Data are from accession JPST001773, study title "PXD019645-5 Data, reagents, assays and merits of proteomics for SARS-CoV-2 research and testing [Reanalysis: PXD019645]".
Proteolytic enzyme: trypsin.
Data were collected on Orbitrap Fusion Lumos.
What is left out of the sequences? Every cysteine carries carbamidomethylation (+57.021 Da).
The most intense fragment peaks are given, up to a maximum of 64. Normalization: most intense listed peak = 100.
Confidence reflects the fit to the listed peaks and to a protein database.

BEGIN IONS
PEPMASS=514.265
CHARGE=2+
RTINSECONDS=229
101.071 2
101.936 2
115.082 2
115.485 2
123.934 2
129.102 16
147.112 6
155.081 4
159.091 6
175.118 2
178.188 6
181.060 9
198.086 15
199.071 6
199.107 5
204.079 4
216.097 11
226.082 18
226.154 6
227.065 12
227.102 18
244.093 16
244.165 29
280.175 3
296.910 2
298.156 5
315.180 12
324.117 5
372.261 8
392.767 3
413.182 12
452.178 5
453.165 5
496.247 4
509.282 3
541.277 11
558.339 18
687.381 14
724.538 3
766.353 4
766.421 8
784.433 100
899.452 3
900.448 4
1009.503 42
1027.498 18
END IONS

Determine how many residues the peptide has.
Length: 8 residues.

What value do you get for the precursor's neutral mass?
The calculation (m/z − 1.00728) × 2 returns 1026.515 Da.

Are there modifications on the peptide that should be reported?
The answer is no.

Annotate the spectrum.
147.11 (y1 +K), 244.17 (y2 +P), 372.26 (y3 +K), 558.34 (y4 +W), 687.38 (y5 +E), 784.43 (y6 +P), 899.45 (y7 +D), 244.09 (b2 +QD), 129.10 (y1-H2O), 226.15 (y2-H2O), 766.42 (y6-H2O), 226.08 (b2-H2O), 227.07 (b2-NH3), 324.12 (b3-NH3), 452.18 (b4-H2O), 453.17 (b4-NH3), 766.35 (b6-H2O), 101.07 (a1), 216.10 (a2), 199.11 (internal PE-CO), 227.10 (internal PE), 315.18 (internal WK), 413.18 (internal PEW), 541.28 (internal PEWK), 159.09 (immonium W), 900.45 (y7 13C)

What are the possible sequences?
QDPEWKPK
P(correct): 99%